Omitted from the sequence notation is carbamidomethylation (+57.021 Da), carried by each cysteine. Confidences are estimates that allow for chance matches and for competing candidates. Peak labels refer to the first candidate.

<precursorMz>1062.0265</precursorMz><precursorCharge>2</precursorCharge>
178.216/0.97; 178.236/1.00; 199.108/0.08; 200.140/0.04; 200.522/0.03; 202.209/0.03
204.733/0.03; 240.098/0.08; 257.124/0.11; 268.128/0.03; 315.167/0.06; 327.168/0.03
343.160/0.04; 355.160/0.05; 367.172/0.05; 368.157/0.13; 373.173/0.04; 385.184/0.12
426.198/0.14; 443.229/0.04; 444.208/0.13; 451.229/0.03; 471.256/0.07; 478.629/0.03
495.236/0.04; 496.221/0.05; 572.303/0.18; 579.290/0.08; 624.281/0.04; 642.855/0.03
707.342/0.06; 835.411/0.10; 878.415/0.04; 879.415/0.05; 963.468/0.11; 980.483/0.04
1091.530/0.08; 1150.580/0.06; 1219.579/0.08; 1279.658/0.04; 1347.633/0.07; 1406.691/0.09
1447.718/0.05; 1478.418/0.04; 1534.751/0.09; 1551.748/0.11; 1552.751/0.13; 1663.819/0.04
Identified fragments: b2 = 199.108, b3-H2O = 268.128, y3-H2O = 315.167, int PSSA = 343.160, b4-H2O = 355.160, b4 = 373.173, int QQQ = 385.184, b5-H2O = 426.198, y4-H2O = 443.229, b5 = 444.208, int PPQQ = 451.229, int PSSAK = 471.256, b6 = 572.303, int PPQQQ = 579.290, int PPQQQQ = 707.342, b11 = 1150.580, b13 = 1406.691, b14 = 1534.751, y13 = 1551.748, y13 iso1 = 1552.751
Candidate peptides:
1. TPSSAKPPQQQQQQQQQVS, fairly confident, 90%
Molecular formula: C87H143N29O33 | Theoretical neutral mass: 2122.0403 Da | Mass error: -0.9 ppm | Explained intensity: 33% | Backbone bonds with an ion: 7 of 18 | Cleavage: one end was not made by the enzyme | Order not shown by the fragments: T1-P2, P7-Q11, Q15-S19

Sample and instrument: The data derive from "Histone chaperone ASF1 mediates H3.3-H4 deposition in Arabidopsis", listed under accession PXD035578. The sample derives from Arabidopsis thaliana. Sample conditions: strain: Col-0; method: IP-MS, 140 min gradient, Orbitrap. For digestion, trypsin was used. Fragmentation type: HCD.